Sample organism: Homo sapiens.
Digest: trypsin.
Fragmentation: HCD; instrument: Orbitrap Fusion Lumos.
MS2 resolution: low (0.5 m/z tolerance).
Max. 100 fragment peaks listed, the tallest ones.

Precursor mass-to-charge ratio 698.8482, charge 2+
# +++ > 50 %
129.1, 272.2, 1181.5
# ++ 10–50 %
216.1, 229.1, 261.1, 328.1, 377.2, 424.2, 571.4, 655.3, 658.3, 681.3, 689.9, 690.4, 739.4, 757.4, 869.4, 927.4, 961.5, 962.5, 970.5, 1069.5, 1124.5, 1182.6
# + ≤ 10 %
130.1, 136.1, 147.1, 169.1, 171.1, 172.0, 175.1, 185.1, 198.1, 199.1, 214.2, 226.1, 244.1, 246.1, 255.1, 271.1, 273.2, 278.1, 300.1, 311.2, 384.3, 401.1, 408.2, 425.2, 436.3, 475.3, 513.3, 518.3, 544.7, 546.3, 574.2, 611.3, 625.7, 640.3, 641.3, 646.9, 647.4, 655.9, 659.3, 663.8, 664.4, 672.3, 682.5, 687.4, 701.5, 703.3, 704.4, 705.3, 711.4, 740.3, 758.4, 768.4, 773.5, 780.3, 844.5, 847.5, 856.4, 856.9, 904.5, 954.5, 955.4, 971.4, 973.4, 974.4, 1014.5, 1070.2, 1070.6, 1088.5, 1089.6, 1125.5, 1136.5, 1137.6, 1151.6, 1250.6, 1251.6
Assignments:
ion	m/z
y1	147.1
y2	261.1
y3	424.2
y4	571.4
y5	658.3
y6	757.4
y7	904.5
y8	961.5
y9	1124.5
y10	1181.5
y11 2+	655.3
b2	216.1
b3	273.2
b4	436.3
b7	739.4
b9	973.4
b10	1136.5
b11	1250.6
y1-H2O	129.1
y2-NH3	244.1
y5-NH3	641.3
b2-H2O	198.1
b3-H2O	255.1
b5-H2O	475.3
a4	408.2
a7	711.4
p-H2O 2+	689.9
immonium Y	136.1
y3 M+1	425.2
y5 M+1	659.3
y6 M+1	758.4
y8 M+1	962.5
b9 M+1	974.4
y9 M+1	1125.5
b10 M+1	1137.6
y10 M+1	1182.6
b11 M+1	1251.6
Best match: SKGYGFVSFYNK, probability 0.99
Chemical formula: C67H93N15O18
Precursor mass error: -0.3 ppm
Intensity explained: 51%
Bond coverage: 11 of 11
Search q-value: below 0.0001
Source protein: Nucleolysin TIAR (TIAL1, Q01085)
Protein positions: 137-148
Taxon: Homo sapiens
Neutral mass: 1395.682 Da